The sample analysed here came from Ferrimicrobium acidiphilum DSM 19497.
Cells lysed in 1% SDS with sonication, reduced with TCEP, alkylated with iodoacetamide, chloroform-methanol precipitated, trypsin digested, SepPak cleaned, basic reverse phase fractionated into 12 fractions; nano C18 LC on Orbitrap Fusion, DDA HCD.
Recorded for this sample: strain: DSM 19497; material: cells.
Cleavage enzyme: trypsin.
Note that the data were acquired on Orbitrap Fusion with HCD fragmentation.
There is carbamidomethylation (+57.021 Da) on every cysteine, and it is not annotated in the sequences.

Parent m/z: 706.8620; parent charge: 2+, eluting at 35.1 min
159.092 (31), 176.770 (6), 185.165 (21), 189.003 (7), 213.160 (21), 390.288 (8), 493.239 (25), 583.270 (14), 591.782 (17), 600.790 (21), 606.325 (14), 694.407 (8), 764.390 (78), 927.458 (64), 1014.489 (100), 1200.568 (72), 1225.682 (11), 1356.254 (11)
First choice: VLWSYGTLGSSSR (prob. 0.99)
Modified residues: none | Backbone bonds with an ion: 6 of 12 | Protein match: Oxygen sensor protein DosP (dosP, A0A0D8FRP7) | Observed mass: 1411.709 Da
Annotated peaks: 159.09: imm(W) | 185.17: a2 | 213.16: b2 | 493.24: y5 | 591.78: y11-H2O²⁺ | 600.79: y11²⁺ | 606.33: y6 | 764.39: y8 | 927.46: y9 | 1014.49: y10 | 1200.57: y11